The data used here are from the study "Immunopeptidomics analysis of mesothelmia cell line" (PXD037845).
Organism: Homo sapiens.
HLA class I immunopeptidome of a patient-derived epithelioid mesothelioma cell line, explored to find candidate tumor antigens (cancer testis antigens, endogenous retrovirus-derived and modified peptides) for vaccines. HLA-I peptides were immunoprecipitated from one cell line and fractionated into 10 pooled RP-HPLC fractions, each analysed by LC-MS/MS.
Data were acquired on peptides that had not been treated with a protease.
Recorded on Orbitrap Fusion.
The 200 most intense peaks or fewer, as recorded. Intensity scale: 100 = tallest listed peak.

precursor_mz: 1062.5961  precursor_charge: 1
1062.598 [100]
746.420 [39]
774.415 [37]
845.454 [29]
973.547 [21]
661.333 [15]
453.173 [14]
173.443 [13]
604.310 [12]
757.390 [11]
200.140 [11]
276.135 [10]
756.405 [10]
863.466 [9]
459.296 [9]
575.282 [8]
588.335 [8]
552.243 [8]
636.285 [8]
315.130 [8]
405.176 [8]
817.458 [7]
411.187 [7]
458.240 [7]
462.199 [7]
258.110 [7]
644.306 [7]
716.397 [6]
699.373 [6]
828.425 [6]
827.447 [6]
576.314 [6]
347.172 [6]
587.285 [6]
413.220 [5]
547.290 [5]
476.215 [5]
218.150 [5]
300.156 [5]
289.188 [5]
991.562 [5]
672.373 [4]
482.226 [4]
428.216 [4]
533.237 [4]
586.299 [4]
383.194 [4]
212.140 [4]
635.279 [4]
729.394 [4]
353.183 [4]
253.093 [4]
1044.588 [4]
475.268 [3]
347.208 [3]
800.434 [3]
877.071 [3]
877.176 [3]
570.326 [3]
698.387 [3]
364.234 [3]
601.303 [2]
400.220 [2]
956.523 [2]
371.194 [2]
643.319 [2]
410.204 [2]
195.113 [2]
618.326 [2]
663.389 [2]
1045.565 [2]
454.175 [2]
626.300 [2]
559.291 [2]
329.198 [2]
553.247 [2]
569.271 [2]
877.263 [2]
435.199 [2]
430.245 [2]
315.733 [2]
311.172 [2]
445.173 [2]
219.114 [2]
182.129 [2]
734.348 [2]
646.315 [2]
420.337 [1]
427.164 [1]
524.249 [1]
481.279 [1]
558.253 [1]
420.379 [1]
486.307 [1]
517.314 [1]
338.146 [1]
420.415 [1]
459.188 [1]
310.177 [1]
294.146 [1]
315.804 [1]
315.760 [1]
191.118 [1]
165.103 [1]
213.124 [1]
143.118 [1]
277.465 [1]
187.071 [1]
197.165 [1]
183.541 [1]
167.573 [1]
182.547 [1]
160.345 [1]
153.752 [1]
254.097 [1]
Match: KAFQEGIAKA - 99%
Modifications: none | Calculated monoisotopic mass: 1061.5869 Da | Cleavages seen: 8 of 9 | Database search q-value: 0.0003 | Protein's organism: Homo sapiens | Observed mass: 1061.589 Da | Residues the ladder does not order: K1-A2
What each peak is:
218.150,y2
289.188,y3
459.296,y5
588.335,y6
716.397,y7
863.466,y8
200.140,b2
347.208,b3
475.268,b4
604.310,b5
661.333,b6
774.415,b7
845.454,b8
973.547,b9
570.326,y6-H2O
698.387,y7-H2O
699.373,y7-NH3
586.299,b5-H2O
587.285,b5-NH3
643.319,b6-H2O
644.306,b6-NH3
756.405,b7-H2O
757.390,b7-NH3
827.447,b8-H2O
828.425,b8-NH3
956.523,b9-NH3
576.314,a5
746.420,a7
817.458,a8
1044.588,parent-H2O
1045.565,parent-NH3
1062.598,parent
187.071,internal-EG
191.118,internal-AF-CO
219.114,internal-AF
258.110,internal-QE
276.135,internal-FQ
300.156,internal-EGI
315.130,internal-QEG
347.172,internal-AFQ
371.194,internal-EGIA
405.176,internal-FQE
428.216,internal-QEGI
462.199,internal-FQEG
476.215,internal-AFQE